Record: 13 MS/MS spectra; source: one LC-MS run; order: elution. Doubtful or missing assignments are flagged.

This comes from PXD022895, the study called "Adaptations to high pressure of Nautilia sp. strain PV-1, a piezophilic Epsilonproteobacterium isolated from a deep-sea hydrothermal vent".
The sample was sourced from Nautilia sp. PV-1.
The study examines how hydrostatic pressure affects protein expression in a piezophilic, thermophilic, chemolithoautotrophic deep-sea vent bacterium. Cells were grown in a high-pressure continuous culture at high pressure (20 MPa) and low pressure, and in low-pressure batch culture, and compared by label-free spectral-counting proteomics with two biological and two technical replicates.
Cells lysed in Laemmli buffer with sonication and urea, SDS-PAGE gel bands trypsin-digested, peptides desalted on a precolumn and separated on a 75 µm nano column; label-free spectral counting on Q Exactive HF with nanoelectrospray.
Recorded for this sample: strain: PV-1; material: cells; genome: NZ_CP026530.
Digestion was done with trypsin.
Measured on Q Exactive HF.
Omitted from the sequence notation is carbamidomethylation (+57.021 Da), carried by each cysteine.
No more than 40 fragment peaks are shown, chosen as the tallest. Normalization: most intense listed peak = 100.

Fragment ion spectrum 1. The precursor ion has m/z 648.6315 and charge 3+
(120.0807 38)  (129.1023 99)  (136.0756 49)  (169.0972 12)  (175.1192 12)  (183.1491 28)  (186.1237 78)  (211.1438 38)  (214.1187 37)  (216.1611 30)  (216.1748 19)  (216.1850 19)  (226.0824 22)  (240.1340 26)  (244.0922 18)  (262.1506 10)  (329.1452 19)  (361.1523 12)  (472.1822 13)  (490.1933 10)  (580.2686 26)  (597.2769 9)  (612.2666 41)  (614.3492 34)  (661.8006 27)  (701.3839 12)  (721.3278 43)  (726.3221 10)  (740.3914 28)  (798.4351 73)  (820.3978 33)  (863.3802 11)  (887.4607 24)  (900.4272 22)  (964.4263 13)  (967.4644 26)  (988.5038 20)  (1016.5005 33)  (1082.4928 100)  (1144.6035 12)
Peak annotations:
* 175.1192 = y1
* 597.2769 = y5
* 726.3221 = y6
* 863.3802 = y7
* 964.4263 = y8
* 612.2666 = y10^2
* 661.8006 = y11^2
* 244.0922 = b2
* 900.4272 = y8-64
* 580.2686 = y10-64^2
* 226.0824 = b2-18
* 490.1933 = b4-18
* 361.1523 = internal CVT
* 120.0807 = immonium F
* 136.0756 = immonium Y
Candidate peptides: {"ENYTIVCVTHEM(+15.99)GFAR with an M+1 precursor": "99%"}
Modified residues: oxidation on M12; Theoretical neutral mass: 1941.8713 Da; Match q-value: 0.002

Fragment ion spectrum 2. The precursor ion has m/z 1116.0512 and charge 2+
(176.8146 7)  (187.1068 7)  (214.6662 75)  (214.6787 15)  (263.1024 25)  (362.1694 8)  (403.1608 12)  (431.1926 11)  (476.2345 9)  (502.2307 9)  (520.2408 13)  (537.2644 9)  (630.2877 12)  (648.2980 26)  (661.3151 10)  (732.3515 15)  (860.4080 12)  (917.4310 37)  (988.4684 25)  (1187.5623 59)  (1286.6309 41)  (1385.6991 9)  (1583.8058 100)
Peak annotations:
* 476.2345 = y4
* 661.3151 = y7
* 732.3515 = y8
* 860.4080 = y10
* 917.4310 = y11
* 988.4684 = y12
* 1187.5623 = y15
* 1286.6309 = y16
* 1385.6991 = y17
* 1583.8058 = y19
* 263.1024 = b2
* 362.1694 = b3
* 520.2408 = b5
* 648.2980 = b6
* 431.1926 = b4-18
* 502.2307 = b5-18
* 630.2877 = b6-18
* 187.1068 = internal VS
Candidate peptides: {"FDVSAQPTVVAGAAGGAAGGAGEE(+14.02)K": "45%", "FDVSAQPTVVAGAAGGAAGGAGE(+14.02)EK": "45%"}

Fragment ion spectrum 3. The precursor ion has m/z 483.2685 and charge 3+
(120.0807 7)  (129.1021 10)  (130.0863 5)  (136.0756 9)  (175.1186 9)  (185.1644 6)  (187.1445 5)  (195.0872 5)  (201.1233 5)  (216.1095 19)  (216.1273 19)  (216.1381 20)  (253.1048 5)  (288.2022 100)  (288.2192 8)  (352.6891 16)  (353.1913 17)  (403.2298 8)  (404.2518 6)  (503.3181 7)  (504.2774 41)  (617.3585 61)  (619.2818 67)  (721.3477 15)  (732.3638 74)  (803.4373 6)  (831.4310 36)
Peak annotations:
* 175.1186 = y1
* 288.2022 = y2
* 403.2298 = y3
* 504.2774 = y4
* 617.3585 = y5
* 619.2818 = b5
* 732.3638 = b6
* 831.4310 = b7
* 803.4373 = a7
* 120.0807 = immonium F
Candidate peptides: {"AFRD(+14.02)DLVITDLR": "35%", "AFRDD(+14.02)LVITDLR": "35%", "AFR(+14.02)DDLVITDLR": "20%"}

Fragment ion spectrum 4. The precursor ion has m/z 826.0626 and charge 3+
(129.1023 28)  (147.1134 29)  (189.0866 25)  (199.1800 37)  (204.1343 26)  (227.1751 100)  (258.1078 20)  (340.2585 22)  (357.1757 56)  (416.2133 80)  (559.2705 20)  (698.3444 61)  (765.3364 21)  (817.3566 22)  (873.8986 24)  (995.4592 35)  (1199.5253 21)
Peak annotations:
* 147.1134 = y1
* 204.1343 = y2
* 416.2133 = y4
* 698.3444 = y7
* 817.3566 = y15^2
* 873.8986 = y16^2
* 189.0866 = b2
* 129.1023 = y1-18
* 765.3364 = y14-17^2
* 258.1078 = b3-18
* 357.1757 = b4-18
* 199.1800 = internal II-28
* 227.1751 = internal II
Candidate peptides: {"TSSVIEIISEEKEDAM(+15.99)PANPN(+0.98)GK": "90%"}
Modified residues: oxidation on M16 and deamidation on N21; Theoretical neutral mass: 2475.1687 Da; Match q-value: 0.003

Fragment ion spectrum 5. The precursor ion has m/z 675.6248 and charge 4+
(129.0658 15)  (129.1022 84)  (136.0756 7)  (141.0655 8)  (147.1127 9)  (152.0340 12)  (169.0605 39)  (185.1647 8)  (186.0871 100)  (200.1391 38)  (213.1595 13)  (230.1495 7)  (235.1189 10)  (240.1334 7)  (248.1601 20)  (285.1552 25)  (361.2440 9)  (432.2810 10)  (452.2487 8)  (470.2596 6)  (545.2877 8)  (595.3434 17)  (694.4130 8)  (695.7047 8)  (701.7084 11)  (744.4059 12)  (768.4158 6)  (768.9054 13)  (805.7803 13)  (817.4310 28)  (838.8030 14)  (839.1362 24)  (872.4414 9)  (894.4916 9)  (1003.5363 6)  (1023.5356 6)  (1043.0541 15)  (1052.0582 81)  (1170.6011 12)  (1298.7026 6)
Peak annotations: -
Candidate peptides: unidentified

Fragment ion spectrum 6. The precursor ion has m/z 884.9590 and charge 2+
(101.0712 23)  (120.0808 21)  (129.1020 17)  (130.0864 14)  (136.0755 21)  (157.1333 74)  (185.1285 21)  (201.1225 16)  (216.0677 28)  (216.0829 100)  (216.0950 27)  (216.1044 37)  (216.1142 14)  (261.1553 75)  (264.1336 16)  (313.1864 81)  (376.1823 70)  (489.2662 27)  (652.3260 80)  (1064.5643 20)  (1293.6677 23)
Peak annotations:
* 261.1553 = y2
* 376.1823 = y3
* 489.2662 = y4
* 652.3260 = y5
* 1064.5643 = y9
* 1293.6677 = y11
* 185.1285 = b2
* 313.1864 = b3
* 129.1020 = y1-18
* 130.0864 = y1-17
* 157.1333 = a2
* 101.0712 = immonium Q
* 136.0755 = immonium Y
Candidate peptides: {"AIQYTQDALIYLN(+0.98)NK": "95%"}
Modified residues: deamidation on N13; Theoretical neutral mass: 1767.9043 Da; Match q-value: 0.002

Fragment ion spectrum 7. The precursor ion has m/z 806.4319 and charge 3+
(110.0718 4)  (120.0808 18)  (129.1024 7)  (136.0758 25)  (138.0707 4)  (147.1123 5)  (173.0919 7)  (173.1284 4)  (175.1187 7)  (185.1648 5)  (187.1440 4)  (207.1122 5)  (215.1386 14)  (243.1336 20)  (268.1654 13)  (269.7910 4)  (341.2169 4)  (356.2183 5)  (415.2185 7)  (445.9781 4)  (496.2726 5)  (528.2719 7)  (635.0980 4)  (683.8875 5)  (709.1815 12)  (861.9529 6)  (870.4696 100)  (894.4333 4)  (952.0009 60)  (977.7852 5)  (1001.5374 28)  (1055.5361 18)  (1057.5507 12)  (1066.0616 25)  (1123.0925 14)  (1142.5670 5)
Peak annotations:
* 175.1187 = y1
* 683.8875 = y13^2
* 870.4696 = y16^2
* 952.0009 = y17^2
* 1001.5374 = y18^2
* 1066.0616 = y19^2
* 173.0919 = b2
* 415.2185 = b4
* 861.9529 = y16-17^2
* 1057.5507 = y19-17^2
* 268.1654 = b3-18
* 496.2726 = b5-18
* 187.1440 = internal TI-28
* 215.1386 = internal TI
* 243.1336 = internal IE
* 110.0718 = immonium H
* 120.0808 = immonium F
* 136.0758 = immonium Y
Candidate peptides: {"ATIEVYPFEAGFGVSVAHPIRR with an M+1 precursor": "90%"}
Modified residues: none; Theoretical neutral mass: 2415.2699 Da; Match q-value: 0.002

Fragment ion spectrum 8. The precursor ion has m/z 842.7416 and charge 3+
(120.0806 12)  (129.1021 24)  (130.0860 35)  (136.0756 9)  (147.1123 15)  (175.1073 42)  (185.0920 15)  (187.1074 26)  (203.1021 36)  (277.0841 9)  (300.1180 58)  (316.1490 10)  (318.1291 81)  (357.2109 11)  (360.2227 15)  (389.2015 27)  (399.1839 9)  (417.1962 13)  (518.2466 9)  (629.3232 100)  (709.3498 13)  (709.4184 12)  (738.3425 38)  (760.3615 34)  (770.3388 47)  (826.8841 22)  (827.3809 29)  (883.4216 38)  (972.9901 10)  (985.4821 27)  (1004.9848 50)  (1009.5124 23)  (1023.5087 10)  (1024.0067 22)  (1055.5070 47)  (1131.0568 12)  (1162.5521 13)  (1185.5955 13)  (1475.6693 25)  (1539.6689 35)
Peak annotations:
* 147.1123 = y1
* 360.2227 = y3
* 629.3232 = y6
* 760.3615 = y7
* 1539.6689 = y14
* 770.3388 = y14^2
* 826.8841 = y15^2
* 883.4216 = y16^2
* 1004.9848 = y19^2
* 1055.5070 = y20^2
* 1162.5521 = y22^2
* 203.1021 = b2
* 318.1291 = b3
* 417.1962 = b4
* 518.2466 = b5
* 129.1021 = y1-18
* 130.0860 = y1-17
* 1475.6693 = y14-64
* 738.3425 = y14-64^2
* 972.9901 = y19-64^2
* 1023.5087 = y20-64^2
* 185.0920 = b2-18
* 300.1180 = b3-18
* 399.1839 = b4-18
* 175.1073 = a2
* 389.2015 = a4
* 187.1074 = internal SV
* 277.0841 = internal EM(+15.99)
* 316.1490 = internal TDV
* 357.2109 = internal GSVI
* 827.3809 = y15^2 isotope
* 1024.0067 = y20-64^2 isotope
Candidate peptides: {"TTDVTGSVILPEGVEM(+15.99)VMPGDNVK and a sodium ion in place of a proton (+21.982 Da), position not fixed by the fragments": "40%"}

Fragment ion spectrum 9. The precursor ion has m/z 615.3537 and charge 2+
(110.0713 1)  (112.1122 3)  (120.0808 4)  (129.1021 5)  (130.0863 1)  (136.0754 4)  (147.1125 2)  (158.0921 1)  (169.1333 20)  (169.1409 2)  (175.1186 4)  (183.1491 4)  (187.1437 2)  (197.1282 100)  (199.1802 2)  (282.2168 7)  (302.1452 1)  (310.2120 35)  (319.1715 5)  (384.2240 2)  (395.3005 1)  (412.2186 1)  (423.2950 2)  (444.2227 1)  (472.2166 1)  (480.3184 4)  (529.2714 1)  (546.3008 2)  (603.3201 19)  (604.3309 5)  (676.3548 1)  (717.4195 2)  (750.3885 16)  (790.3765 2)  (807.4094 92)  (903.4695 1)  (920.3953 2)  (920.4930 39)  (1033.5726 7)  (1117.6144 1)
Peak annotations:
* 175.1186 = y1
* 319.1715 = y3
* 546.3008 = y5
* 603.3201 = y6
* 750.3885 = y7
* 807.4094 = y8
* 920.4930 = y9
* 1033.5726 = y10
* 197.1282 = b2
* 310.2120 = b3
* 423.2950 = b4
* 480.3184 = b5
* 158.0921 = y1-17
* 302.1452 = y3-17
* 529.2714 = y5-17
* 790.3765 = y8-17
* 903.4695 = y9-17
* 112.1122 = a1
* 169.1333 = a2
* 282.2168 = a3
* 395.3005 = a4
* 120.0808 = immonium F
Candidate peptides: {"(+26.02)-LGIIGFGNIGSR": "85%"}
Modified residues: an acetaldehyde adduct on the N-terminus; Theoretical neutral mass: 1228.6928 Da; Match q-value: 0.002

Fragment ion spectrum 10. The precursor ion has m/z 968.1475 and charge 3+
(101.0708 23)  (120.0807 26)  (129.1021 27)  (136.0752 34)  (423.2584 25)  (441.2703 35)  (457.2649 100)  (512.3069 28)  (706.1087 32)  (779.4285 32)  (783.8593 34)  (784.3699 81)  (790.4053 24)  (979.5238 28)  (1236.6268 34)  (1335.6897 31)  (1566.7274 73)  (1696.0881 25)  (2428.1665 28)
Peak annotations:
* 779.4285 = y7
* 1566.7274 = y14
* 783.8593 = y14^2
* 979.5238 = b9
* 1236.6268 = b11
* 1335.6897 = b12
* 129.1021 = y1-18
* 101.0708 = immonium Q
* 120.0807 = immonium F
* 136.0752 = immonium Y
Candidate peptides: {"KPVSYFSIGQEVPDDLM(+15.99)EAGADYLLK with an M+1 precursor": "60%"}

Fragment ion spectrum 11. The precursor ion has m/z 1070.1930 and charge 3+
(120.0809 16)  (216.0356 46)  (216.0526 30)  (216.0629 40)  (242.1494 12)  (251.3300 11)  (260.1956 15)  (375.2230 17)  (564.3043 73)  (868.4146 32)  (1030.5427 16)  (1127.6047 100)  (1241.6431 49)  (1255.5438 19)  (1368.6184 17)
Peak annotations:
* 260.1956 = y2
* 375.2230 = y3
* 1030.5427 = y11
* 1127.6047 = y12
* 564.3043 = y12^2
* 1241.6431 = y13
* 1255.5438 = b11
* 1368.6184 = b12
* 242.1494 = internal IQ
* 120.0809 = immonium F
Candidate peptides: {"TSIGLN(+0.98)DYENFIQTDAAINPGNSGGALVDLK": "30%", "TSIGLNDYEN(+0.98)FIQTDAAINPGNSGGALVDLK": "25%"}

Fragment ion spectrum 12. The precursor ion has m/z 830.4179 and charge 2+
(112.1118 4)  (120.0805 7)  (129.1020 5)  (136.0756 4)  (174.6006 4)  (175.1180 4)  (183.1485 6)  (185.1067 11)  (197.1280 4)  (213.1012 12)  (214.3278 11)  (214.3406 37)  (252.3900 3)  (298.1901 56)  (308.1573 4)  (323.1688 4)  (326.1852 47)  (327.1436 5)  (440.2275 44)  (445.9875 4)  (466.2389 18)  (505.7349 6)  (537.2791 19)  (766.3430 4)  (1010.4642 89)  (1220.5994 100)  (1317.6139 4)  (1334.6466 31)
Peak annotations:
* 175.1180 = y1
* 466.2389 = y3
* 766.3430 = y6
* 1010.4642 = y8
* 505.7349 = y8^2
* 1220.5994 = y10
* 1334.6466 = y11
* 326.1852 = b2
* 440.2275 = b3
* 537.2791 = b4
* 1317.6139 = y11-17
* 112.1118 = a1
* 298.1901 = a2
* 120.0805 = immonium F
* 136.0756 = immonium Y
Candidate peptides: {"(+26.02)-LWNPLPFNADYQR": "85%"}
Modified residues: an acetaldehyde adduct on the N-terminus; Theoretical neutral mass: 1658.8205 Da; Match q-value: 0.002

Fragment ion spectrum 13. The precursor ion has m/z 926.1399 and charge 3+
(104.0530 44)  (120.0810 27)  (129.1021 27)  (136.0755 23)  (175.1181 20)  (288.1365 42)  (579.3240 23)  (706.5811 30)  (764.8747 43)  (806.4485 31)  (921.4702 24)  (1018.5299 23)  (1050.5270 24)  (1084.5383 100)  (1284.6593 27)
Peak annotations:
* 175.1181 = y1
* 579.3240 = y5
* 806.4485 = y7
* 921.4702 = y8
* 1084.5383 = y9
* 1284.6593 = y11
* 764.8747 = y13^2
* 288.1365 = b3
* 129.1021 = a2
* 104.0530 = immonium M
* 120.0810 = immonium F
* 136.0755 = immonium Y
Candidate peptides: {"VGMIFQKPTPFPM(+15.99)SIYDNIAYGLR with an M+2 precursor": "85%"}
Modified residues: oxidation on M13; Theoretical neutral mass: 2773.3972 Da; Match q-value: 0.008